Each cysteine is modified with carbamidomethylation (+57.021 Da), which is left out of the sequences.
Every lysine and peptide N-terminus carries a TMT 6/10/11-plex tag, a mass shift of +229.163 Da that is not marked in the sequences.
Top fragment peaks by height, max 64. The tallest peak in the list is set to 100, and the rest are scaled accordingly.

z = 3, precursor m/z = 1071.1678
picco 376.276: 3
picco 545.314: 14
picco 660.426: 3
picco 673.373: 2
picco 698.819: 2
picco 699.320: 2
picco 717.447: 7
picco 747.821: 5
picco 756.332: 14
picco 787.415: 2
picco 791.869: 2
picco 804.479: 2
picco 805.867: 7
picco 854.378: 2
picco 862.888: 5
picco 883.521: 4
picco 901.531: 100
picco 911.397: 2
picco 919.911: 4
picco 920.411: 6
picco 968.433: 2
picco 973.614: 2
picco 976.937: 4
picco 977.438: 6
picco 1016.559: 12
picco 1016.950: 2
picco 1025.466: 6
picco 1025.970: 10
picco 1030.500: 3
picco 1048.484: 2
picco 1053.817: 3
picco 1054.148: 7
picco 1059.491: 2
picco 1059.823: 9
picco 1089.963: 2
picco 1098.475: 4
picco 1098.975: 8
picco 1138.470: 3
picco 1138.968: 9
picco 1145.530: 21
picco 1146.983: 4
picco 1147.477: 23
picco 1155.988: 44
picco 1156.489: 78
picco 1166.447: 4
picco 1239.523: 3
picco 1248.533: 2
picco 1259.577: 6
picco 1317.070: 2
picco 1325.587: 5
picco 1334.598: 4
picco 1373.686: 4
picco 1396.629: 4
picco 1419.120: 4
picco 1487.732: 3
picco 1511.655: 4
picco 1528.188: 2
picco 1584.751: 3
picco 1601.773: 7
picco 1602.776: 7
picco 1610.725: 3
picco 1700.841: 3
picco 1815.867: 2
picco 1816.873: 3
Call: LSDQNNEDNHDVNNNNEDPSGGNLK
Assignment confidence: 99%
Elemental formula: C123[13C]8H205N39[15N]2O53
Theoretical neutral mass: 3210.4815 Da
Matched intensity: 85%
Backbone bonds with an ion: 18 of 24
Species: Plasmodium falciparum
Order taken from the database: L1-D3, N6-E7, N16-E17, G22-L24
Fragment annotation: 376.28 [y(1)], 545.31 [b(3)], 660.43 [y(4)], 673.37 [b(4)], 698.82 [b(10)^2+], 699.32 [b(10)^2+ isotope], 717.45 [y(5)], 747.82 [b(11)-17^2+], 756.33 [b(11)^2+], 787.42 [b(5)], 804.48 [y(6)], 805.87 [b(12)^2+], 854.38 [b(13)-17^2+], 862.89 [b(13)^2+], 883.52 [y(7)-18], 901.53 [y(7)], 911.40 [b(14)-17^2+], 919.91 [b(14)^2+], 920.41 [b(14)^2+ isotope], 976.94 [b(15)^2+], 977.44 [b(15)^2+ isotope], 1016.56 [y(8)], 1030.50 [b(7)], 1089.96 [b(17)-17^2+], 1098.48 [b(17)^2+], 1098.98 [b(17)^2+ isotope], 1145.53 [b(8)], 1146.98 [b(18)-18^2+], 1147.48 [b(18)-17^2+], 1155.99 [b(18)^2+], 1156.49 [b(18)^2+ isotope], 1239.52 [b(20)-17^2+], 1259.58 [b(9)], 1325.59 [y(22)-17^2+], 1373.69 [y(11)], 1396.63 [b(10)], 1487.73 [y(12)], 1511.66 [b(11)], 1584.75 [y(13)-17], 1601.77 [y(13)], 1602.78 [y(13) isotope], 1610.73 [b(12)], 1700.84 [y(14)], 1815.87 [y(15)], 1816.87 [y(15) isotope]

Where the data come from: Sample from Plasmodium falciparum 3D7. Conditions of this sample: strain: 3D7 DiCre PP7-HA:loxP; material: schizonts (saponin-lysed parasite pellet); medium: RPMI 1640 with Albumax II in human erythrocytes; extract: SMOAC phosphopeptide enrichment, basic reversed-phase fractionation; tmt channels: vehicle (DMSO) vs rapamycin-induced PP7 disruption, 5 each; fraction: fraction 4. Digested with trypsin. Run on Orbitrap Eclipse, fragmented with CID.